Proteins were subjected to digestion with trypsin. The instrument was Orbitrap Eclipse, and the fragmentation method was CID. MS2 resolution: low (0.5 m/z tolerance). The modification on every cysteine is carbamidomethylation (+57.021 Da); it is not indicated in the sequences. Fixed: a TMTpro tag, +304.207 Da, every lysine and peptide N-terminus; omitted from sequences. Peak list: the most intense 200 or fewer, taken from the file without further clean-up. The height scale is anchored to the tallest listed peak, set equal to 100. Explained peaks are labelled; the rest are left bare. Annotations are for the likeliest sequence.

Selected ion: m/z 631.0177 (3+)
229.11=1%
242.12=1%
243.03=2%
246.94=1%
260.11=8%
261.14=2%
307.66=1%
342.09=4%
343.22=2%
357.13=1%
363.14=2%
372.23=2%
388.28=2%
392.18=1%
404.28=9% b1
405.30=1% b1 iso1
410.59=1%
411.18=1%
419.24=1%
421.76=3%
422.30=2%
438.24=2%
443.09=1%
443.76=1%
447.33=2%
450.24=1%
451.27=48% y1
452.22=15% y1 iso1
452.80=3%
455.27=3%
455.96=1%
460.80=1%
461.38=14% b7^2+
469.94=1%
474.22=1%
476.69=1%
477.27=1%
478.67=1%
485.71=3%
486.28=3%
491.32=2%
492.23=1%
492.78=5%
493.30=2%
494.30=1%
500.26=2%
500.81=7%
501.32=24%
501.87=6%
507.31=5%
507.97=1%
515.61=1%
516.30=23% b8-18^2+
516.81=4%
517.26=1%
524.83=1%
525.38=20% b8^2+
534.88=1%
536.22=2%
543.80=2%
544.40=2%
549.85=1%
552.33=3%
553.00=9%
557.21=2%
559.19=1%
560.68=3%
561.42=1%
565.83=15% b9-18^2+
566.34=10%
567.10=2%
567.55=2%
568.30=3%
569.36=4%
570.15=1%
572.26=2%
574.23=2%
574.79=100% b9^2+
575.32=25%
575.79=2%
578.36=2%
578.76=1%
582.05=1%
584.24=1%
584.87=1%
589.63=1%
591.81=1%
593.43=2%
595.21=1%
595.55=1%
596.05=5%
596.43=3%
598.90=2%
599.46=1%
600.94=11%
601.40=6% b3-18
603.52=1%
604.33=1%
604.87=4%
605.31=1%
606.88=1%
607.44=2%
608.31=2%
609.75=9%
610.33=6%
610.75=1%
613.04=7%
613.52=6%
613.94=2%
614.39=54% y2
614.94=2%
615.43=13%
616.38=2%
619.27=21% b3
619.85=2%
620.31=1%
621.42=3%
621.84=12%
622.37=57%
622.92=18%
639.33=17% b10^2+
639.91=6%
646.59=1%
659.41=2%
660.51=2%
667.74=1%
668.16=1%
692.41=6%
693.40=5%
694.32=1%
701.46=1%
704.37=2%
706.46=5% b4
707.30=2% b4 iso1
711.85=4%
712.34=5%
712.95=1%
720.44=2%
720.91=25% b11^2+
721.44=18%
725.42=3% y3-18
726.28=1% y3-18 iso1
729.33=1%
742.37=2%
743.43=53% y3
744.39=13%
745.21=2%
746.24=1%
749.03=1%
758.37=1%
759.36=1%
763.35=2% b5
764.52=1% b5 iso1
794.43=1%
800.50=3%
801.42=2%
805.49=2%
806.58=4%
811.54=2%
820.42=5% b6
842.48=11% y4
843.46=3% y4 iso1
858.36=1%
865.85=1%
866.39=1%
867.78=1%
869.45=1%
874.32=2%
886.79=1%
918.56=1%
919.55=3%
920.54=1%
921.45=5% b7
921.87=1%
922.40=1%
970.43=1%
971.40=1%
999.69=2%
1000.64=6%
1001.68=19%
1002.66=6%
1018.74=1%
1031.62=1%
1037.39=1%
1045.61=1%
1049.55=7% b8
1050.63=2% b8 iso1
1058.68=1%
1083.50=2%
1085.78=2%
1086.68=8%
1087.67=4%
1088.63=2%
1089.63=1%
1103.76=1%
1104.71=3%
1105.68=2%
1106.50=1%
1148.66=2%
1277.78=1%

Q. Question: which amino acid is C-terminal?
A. K, that is, lysine.

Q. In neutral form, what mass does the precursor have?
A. Neutral mass = 3 × (m/z − 1.00728) = 1890.031 Da.

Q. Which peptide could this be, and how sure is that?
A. VSQSGGTQVEYK (very high)

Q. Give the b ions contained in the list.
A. b1, b3, b4, b5, b6, b7, b8, b9, b10 and b11.